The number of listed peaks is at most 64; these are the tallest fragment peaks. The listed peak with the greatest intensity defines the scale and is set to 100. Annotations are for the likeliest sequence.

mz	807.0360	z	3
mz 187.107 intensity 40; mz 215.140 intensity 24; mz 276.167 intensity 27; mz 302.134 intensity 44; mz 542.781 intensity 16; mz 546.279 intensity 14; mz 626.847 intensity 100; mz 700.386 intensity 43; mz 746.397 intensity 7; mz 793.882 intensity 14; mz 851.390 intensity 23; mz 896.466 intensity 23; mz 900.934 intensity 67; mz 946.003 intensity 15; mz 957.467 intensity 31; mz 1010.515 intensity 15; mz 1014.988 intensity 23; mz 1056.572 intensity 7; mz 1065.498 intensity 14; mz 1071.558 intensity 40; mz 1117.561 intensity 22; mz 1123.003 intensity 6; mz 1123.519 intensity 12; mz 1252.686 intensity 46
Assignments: y4 at 546.28, y6 at 746.40, y9 at 1071.56, y13^2+ at 793.88, y14^2+ at 851.39, y15^2+ at 900.93, y16^2+ at 957.47, y17^2+ at 1014.99, y18^2+ at 1065.50, b20^2+ at 1123.00
Best hit: SSDTDIVDDREDPDISLGWQR
How sure: likely, 65%
Also possible: SSDTDIVDDREDPDLSLGWQR (unlikely, 30%)
The I/L forms fit the peaks equally well.
Precursor neutral mass: 2418.086 Da

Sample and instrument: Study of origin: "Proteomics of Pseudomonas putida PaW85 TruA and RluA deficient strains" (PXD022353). Sample source (organism): Pseudomonas putida KT2440. Experimental condition: strain: PaW85 (KT2440 isogenic); material: whole cells; genotype: wild type; medium: M9 glucose + casamino acids; time: mid-log phase. Proteolysis was carried out with trypsin. The spectra were recorded on LTQ Orbitrap XL.